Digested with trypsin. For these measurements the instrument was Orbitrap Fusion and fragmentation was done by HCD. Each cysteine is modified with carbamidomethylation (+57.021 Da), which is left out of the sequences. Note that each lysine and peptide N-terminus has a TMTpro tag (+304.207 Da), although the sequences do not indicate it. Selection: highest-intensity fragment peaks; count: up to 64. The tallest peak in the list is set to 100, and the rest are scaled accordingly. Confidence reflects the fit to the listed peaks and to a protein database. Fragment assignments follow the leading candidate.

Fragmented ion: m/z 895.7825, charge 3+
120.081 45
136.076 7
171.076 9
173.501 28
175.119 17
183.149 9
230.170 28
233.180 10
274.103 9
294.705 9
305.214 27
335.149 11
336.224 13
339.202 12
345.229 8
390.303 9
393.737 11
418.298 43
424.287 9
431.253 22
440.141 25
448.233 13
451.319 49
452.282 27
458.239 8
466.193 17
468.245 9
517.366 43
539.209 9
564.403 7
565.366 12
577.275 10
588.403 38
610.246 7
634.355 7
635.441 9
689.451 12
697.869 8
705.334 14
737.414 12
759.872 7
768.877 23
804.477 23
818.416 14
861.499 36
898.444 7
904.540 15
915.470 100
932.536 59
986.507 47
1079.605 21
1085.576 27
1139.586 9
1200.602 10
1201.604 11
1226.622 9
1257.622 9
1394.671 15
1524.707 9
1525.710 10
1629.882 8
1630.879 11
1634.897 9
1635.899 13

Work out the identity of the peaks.
175.119 y1 +R, 335.149 y2 +C, 448.233 y3 +I, 577.275 y4 +E, 705.334 y5 +Q, 818.416 y6 +L, 915.470 y7 +P, 458.239 y7^2, 986.507 y8 +A, 1085.576 y9 +V, 1200.602 y10 +D, 1257.622 y11 +G, 418.298 b1 +L, 517.366 b2 +V, 588.403 b3 +A, 689.451 b4 +T, 804.477 b5 +D, 861.499 b6 +G, 932.536 b7 +A, 1079.605 b8 +F, 898.444 y7-NH3, 390.303 a1, 904.540 a7, 274.103 TDG internal, 339.202 PLQ internal, 468.245 PLQE internal, 120.081 imm. F, 305.214 tag ion, 1201.604 y10+i

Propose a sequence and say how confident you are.
LVATDGAFSM(ox)DGDVAPLQEICR
Certainty: 90%

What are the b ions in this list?
b1, b2, b3, b4, b5, b6, b7 and b8.

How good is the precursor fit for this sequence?
That is an error of +5.4 ppm, since the calculated m/z is 895.7776.

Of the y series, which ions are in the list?
y1, y2, y3, y4, y5, y6, y7, y8, y9, y10 and y11.